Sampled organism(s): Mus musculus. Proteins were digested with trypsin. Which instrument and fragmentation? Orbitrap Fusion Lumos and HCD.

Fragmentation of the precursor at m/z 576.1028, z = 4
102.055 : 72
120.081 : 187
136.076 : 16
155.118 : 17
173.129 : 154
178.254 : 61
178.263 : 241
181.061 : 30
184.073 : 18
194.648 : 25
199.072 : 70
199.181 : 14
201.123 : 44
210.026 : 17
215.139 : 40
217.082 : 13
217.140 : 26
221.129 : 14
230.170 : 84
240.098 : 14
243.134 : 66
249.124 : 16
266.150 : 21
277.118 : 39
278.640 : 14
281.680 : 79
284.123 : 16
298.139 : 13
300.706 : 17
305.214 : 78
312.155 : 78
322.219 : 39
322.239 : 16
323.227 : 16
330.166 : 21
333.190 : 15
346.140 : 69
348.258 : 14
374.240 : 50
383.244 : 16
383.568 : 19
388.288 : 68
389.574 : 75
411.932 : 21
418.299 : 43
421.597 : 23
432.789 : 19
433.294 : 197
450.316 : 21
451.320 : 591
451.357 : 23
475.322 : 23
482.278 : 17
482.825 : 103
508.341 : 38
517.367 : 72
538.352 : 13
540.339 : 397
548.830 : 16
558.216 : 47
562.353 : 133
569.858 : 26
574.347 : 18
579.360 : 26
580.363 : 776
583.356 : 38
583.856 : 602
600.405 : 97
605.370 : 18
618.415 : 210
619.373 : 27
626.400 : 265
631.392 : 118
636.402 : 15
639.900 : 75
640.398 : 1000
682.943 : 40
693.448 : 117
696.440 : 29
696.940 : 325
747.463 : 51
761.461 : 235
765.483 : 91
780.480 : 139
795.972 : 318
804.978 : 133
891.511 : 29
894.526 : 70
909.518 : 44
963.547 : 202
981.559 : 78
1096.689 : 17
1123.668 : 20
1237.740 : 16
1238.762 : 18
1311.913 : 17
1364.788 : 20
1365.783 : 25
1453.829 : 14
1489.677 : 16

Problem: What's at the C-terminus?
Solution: The residue is lysine (K).

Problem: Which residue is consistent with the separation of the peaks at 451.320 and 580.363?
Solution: Taking the difference yields 129.043, in agreement with glutamate (E), residue mass 129.043.

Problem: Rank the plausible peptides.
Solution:
1. [TMTpro]-QK[TMTpro]VDSLLESLEK[TMTpro] (prob. 99%)

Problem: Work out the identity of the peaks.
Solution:
- 102.055: Imm-E
- 173.129: internal-SL-CO
- 199.072: internal-ES-H2O
- 201.123: internal-SL
- 215.139: internal-LE-CO
- 217.082: internal-ES
- 243.134: internal-LE
- 281.680: y2-H2O++
- 305.214: intact tag
- 312.155: internal-LES-H2O
- 330.166: internal-LES
- 433.294: b2++
- 451.320: y1
- 482.825: b3++
- 540.339: b4++
- 562.353: y2-H2O
- 580.363: y2
- 583.856: b5++
- 631.392: b6-H2O++
- 640.398: b6++
- 693.448: y3
- 696.940: b7++
- 761.461: b8++
- 780.480: y4
- 795.972: b9-H2O++
- 804.978: b9++
- 891.511: y5-H2O
- 909.518: y5